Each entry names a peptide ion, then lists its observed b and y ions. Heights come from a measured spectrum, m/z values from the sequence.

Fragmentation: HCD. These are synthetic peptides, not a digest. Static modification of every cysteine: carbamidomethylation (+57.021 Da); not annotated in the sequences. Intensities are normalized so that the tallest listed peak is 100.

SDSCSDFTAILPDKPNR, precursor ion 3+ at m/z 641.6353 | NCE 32
175.119	8	y1
203.066	41	b2
257.658	2	y4^2+
290.098	7	b3
363.698	23	y6^2+
386.215	15	y3
420.240	10	y7^2+
450.129	5	b4
476.782	3	y8^2+
512.301	7	y9^2+
514.310	43	y4
537.161	1	b5
562.825	11	y10^2+
629.337	6	y5
636.359	13	y11^2+
693.872	11	y12^2+
726.389	100	y6
737.388	32	y13^2+
817.404	7	y14^2+
839.473	40	y7
860.920	11	y15^2+
952.557	20	y8
971.341	2	b9
1023.595	17	y9
1124.642	11	y10
1271.711	2	y11
1386.738	2	y12
1473.770	2	y13

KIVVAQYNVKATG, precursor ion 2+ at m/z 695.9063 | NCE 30
177.087	14	y2
242.186	26	b2
248.124	9	y3
341.255	44	b3
376.219	60	y4
440.323	49	b4
458.766	9	b8^2+
475.287	12	y5
511.360	26	b5
572.348	7	b10^2+
589.330	14	y6
607.866	100	b11^2+
639.419	26	b6
658.390	37	b12^2+
752.394	26	y7
802.482	14	b7
880.452	28	y8
916.525	30	b8
951.489	67	y9
1015.594	98	b9
1050.558	51	y10
1143.688	12	b10
1149.626	67	y11
1262.710	14	y12

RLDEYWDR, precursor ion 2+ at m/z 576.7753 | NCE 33
175.119	100	y1
270.192	3	b2
290.146	3	y2
385.219	34	b3
514.262	22	b4
639.289	16	y4
768.331	31	y5
863.405	12	b6
883.358	19	y6
978.432	56	b7
996.442	22	y7